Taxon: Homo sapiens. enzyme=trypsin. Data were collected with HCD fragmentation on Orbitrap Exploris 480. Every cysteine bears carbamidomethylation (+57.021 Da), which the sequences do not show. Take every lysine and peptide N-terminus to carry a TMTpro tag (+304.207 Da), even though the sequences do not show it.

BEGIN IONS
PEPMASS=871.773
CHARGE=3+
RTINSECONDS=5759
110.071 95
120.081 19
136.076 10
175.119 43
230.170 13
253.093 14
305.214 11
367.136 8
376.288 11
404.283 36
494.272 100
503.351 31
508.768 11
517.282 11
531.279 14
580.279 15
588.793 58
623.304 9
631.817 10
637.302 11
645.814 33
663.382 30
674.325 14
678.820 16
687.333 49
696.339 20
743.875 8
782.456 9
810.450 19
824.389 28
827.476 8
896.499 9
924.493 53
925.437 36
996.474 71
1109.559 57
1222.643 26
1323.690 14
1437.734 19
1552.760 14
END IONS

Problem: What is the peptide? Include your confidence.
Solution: VVCFNHDNTLLATGGTDGYVR [firm]

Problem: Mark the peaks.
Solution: [(494.272, "y4"), (110.071, "Imm-H"), (996.474, "y10"), (588.793, "b7²⁺"), (1109.559, "y11"), (924.493, "b5"), (687.333, "b9-H2O²⁺"), (175.119, "y1"), (925.437, "y9"), (404.283, "b1"), (645.814, "b8²⁺"), (503.351, "b2"), (663.382, "b3"), (824.389, "y8"), (1222.643, "y12"), (696.339, "b9²⁺"), (1437.734, "y14"), (120.081, "Imm-F"), (810.450, "b4"), (580.279, "b7-NH3²⁺"), (1552.760, "y15"), (1323.690, "y13"), (531.279, "b6²⁺"), (253.093, "internal HD"), (637.302, "b8-NH3²⁺"), (305.214, "whole tag"), (376.288, "a1"), (136.076, "Imm-Y"), (896.499, "a5"), (782.456, "a4"), (743.875, "b10-H2O²⁺"), (367.136, "internal NHD")]

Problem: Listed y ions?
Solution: y1, y4, y8, y9, y10, y11, y12, y13, y14 and y15.